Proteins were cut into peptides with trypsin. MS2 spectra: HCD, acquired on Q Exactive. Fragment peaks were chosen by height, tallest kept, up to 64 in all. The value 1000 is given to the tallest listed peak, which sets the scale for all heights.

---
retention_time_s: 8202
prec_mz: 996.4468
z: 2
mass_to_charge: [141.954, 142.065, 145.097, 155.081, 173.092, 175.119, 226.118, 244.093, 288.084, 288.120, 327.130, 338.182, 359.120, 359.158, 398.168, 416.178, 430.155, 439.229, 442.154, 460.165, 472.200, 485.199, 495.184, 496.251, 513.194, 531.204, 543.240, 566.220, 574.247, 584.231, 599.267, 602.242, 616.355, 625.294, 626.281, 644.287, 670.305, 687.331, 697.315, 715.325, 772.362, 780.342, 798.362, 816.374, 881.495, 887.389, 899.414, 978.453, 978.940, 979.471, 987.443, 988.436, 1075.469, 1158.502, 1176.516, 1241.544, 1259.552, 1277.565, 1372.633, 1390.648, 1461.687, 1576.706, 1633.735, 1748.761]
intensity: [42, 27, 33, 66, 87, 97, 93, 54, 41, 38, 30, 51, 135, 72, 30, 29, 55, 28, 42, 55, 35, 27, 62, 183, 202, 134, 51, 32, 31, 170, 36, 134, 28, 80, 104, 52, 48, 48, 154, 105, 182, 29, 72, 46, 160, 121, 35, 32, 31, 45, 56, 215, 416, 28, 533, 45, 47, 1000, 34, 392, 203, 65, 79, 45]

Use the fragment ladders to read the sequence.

The precursor at m/z 996.4468 with charge 2+ has a neutral mass of 1990.879 Da.

y ladder from the C-terminus, baseline water + proton = 19.018:
y1 175.119: +156.101 = R
y2 338.182: +163.063 = Y
y3 439.229: +101.047 = T
y4 496.251: +57.022 = G
y5 625.294: +129.043 = E
y6 772.362: +147.068 = F
y7 887.389: +115.027 = D
y8 988.436: +101.047 = T
y9 1075.469: +87.033 = S
y10 1176.516: +101.047 = T
y11 1277.565: +101.049 = T
y12 1390.648: +113.083 = L/I
y13 1461.687: +71.039 = A
y14 1576.706: +115.019 = D
y15 1633.735: +57.029 = G
y16 1748.761: +115.026 = D
MH+ exceeds the last y ion by 243.13, corresponding to possibly D + K, or R + S

b series, read from the N-terminus, beginning at a proton (1.007):
b2 173.092: +172.085 = possibly A + T
b? 359.158: +186.066 = possibly W, or A + D, or E + G
b? 416.178: +57.020 = G
b? 531.204: +115.026 = D
b? 602.242: +71.038 = A
b? 715.325: +113.083 = L/I
b? 816.374: +101.049 = T

b 173.092 plus y 1748.761 differs from the neutral mass plus two protons by 71.04 = A

That gives {172.085}ADGDALTTSTDFEGTYR; these steps do not settle the rest. Any L could be I.

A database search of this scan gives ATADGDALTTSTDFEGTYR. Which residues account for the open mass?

172.085 = AT (calculated 172.085)
The peptide's calculated mass is 1990.876 Da.

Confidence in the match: 99%
Explained peaks: 1277.565 y11; 1176.516 y10; 1075.469 y9; 1390.648 y12; 988.436 y8; 1461.687 y13; 513.194 b6-H2O; 496.251 y4; 772.362 y6; 584.231 b7-H2O; 697.315 b8-H2O; 359.120 internal ADGD; 531.204 b6; 602.242 b7; 887.389 y7; 715.325 b8; 175.119 y1; 226.118 b3-H2O; 173.092 b2; 625.294 y5; 1633.735 y15; 798.362 b9-H2O; 359.158 b4; 155.081 b2-H2O; 1576.706 y14; 987.443 precursor-H2O²⁺; 244.093 internal ADG; 338.182 y2; 687.331 a8; 1259.552 y11-H2O; 816.374 b9; 1748.761 y16; 288.084 internal DGD; 288.120 internal TAD; 899.414 b10-H2O; 1372.633 y12-H2O; 145.097 a2; 574.247 a7; 398.168 b5-H2O; 416.178 b5; 780.342 y14-NH3²⁺; 1158.502 y10-H2O; 439.229 y3